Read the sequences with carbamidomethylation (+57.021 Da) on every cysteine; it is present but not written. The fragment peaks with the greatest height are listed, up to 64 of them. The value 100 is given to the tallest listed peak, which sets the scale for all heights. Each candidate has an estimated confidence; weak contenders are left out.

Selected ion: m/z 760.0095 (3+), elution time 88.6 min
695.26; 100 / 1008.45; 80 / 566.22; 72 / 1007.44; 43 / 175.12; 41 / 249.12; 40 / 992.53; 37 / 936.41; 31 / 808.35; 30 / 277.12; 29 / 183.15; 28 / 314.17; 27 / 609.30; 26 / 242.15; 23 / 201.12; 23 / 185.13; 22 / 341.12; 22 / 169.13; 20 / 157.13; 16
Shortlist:
* EFVEENPDTPIAQLEACCR	90%
Molecular formula: C95H148N26O35S2 | Monoisotopic mass: 2277.0042 Da | Precursor mass error: +1.1 ppm | Matched intensity: 71% | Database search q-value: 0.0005 | Protein match: 60S acidic ribosomal protein P0 (THAPSDRAFT_25812, B8CG46) | Residues: 65-83 | Precursor neutral mass: 2277.007 Da
Assignments:
695.26; 100 [y5] / 1008.45; 80 [?] / 566.22; 72 [y4] / 1007.44; 43 [y8] / 175.12; 41 [y1] / 249.12; 40 [a2] / 992.53; 37 [?] / 936.41; 31 [y7] / 808.35; 30 [y6] / 277.12; 29 [b2] / 183.15; 28 [?] / 314.17; 27 [internal LEA] / 609.30; 26 [y10++] / 242.15; 23 [internal QL] / 201.12; 23 [?] / 185.13; 22 [internal IA] / 341.12; 22 [?] / 169.13; 20 [?] / 157.13; 16 [internal IA-CO]

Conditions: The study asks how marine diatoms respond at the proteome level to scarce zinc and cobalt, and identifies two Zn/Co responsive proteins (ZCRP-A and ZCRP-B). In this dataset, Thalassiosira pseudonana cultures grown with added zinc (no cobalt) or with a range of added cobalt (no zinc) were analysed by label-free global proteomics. Sample conditions: organism: Thalassiosira pseudonana; strain: CCMP1335; material: whole cells; treatment: cobalt added (no zinc); time: log phase; medium: EDTA-buffered trace metal seawater medium. The enzyme used for digestion was trypsin. Instrument = Q Exactive.